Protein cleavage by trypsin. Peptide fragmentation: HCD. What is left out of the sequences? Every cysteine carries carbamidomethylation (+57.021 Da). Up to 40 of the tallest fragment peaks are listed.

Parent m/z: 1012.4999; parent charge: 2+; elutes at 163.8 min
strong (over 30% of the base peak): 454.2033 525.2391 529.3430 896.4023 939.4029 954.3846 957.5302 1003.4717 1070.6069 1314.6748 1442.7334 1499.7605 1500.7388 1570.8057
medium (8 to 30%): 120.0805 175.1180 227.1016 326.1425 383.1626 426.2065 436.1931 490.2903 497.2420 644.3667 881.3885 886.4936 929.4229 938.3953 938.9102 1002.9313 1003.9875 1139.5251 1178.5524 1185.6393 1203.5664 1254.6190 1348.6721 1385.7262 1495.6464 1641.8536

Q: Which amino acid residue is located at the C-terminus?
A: Arginine (R).

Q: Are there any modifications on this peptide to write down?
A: None to report.

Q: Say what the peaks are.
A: 175.1180 (y1), 326.1425 (b5), 383.1626 (b6), 426.2065 (a7), 436.1931 (b7-H2O), 454.2033 (b7), 497.2420 (a8), 525.2391 (b8), 529.3430 (y4), 644.3667 (y5), 886.4936 (y7), 954.3846 (b13), 957.5302 (y8), 1003.9875 (parent-NH3^2), 1070.6069 (y9), 1185.6393 (y10), 1314.6748 (y11), 1385.7262 (y12), 1442.7334 (y13), 1495.6464 (b18), 1499.7605 (y14), 1570.8057 (y15), 1641.8536 (y16)

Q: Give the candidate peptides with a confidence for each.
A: PGGGGGAAGGAEDLAELDQLLR
Assignment confidence: 99%